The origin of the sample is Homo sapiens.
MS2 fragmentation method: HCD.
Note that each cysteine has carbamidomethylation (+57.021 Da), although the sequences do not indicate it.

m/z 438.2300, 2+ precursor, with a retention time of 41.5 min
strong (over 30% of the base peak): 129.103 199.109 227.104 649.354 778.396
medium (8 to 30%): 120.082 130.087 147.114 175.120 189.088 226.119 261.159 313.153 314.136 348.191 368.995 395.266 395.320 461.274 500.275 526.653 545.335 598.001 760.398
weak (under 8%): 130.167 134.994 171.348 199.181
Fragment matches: a2 (199.11) | y6 (649.35) | y1-H2O (129.10) | y7 (778.40) | b2 (227.10) | y3 (348.19) | y4 (461.27) | y1 (147.11) | y1-NH3 (130.09) | b3 (314.14) | y2 (261.16) | int. ST (189.09)
Proposed sequence: PESTLSNK, probability 99%
Modified residues: none; Elemental formula: C36H62N10O15; Calculated mass: 874.4396 Da; Mass error: +6.7 ppm; Matched intensity: 73%; From protein: PHD finger protein 20-like protein 1 (PHF20L1, A8MW92); Residues: 255-262; Observed mass: 874.445 Da